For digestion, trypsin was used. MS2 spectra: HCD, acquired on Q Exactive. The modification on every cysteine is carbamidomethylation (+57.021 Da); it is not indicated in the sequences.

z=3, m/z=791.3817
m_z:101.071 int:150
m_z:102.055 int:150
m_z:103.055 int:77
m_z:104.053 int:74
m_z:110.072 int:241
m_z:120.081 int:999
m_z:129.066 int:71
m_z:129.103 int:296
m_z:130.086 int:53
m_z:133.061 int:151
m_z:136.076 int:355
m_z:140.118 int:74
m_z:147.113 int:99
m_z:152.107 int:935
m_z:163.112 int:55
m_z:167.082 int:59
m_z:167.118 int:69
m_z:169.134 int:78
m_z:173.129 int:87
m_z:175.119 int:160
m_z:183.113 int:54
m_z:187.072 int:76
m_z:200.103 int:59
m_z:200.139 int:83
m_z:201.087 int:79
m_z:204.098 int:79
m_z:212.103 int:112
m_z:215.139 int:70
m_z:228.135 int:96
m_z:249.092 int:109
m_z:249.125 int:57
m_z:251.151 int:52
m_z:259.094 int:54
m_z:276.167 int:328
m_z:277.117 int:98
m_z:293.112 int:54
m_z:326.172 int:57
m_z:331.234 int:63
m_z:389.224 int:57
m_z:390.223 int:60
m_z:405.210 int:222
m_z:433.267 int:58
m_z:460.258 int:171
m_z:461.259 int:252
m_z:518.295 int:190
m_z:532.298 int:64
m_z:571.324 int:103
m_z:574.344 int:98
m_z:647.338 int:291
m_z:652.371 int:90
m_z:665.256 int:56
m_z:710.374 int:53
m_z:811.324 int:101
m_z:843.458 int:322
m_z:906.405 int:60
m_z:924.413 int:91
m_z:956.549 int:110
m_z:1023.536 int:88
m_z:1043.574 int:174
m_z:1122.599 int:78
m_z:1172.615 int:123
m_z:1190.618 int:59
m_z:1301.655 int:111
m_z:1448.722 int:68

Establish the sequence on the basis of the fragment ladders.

The precursor m/z of 791.3817 at charge 3+ translates to a neutral mass of 2371.123 Da.

y series, read from the C-terminus, beginning at water plus a proton (19.018):
y1 175.119: +156.101 = R
y2 276.167: +101.048 = T
y3 405.210: +129.043 = E
y4 518.295: +113.085 = L/I
y5 647.338: +129.043 = E
y 843.458: +196.120 = perhaps P + V (order unknown)
y 956.549: +113.091 = L/I
y 1043.574: +87.025 = S
y 1172.615: +129.041 = E
y 1301.655: +129.040 = E
y 1448.722: +147.067 = F
Step from the last y ion to MH+: 923.41 = a stretch that the mass alone does not identify

b fragments, read from the N-terminus, starting with one proton (1.007):
b2 249.092: +248.085 = perhaps M(+15.99) + T (order unknown)
b 811.324: +562.232 = a stretch that the mass alone does not identify
b 924.413: +113.089 = L/I

Sequence with mass gaps: [248.085 Da][562.232 Da]LFEESL[196.120 Da]ELETR. Mass does not tell L from I, so L stands for either.

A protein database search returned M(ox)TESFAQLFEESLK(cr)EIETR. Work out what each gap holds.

M(ox)T accounts for the 248.085 gap (calc. 248.083).
ESFAQ accounts for the 562.232 gap (calc. 562.239).
K(cr) accounts for the 196.120 gap (calc. 196.121).
Whole peptide: calculated 2371.125 Da, measured 2371.123.

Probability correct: 0.90
Peak assignments: 101.07 = immonium Q, 102.06 = immonium E, 104.05 = immonium M, 120.08 = immonium F, 175.12 = y1, 200.10 = AQ internal, 249.09 = b2, 249.13 = FE-CO internal, 259.09 = EE internal, 276.17 = y2, 277.12 = FE internal, 326.17 = K(cr)E internal, 405.21 = y3, 460.26 = FAQL internal, 518.30 = y4, 647.34 = y5, 665.26 = b6-H2O, 811.32 = b7, 843.46 = y6, 906.41 = b8-H2O, 924.41 = b8, 956.55 = y7, 1043.57 = y8, 1172.62 = y9, 1301.66 = y10, 1448.72 = y11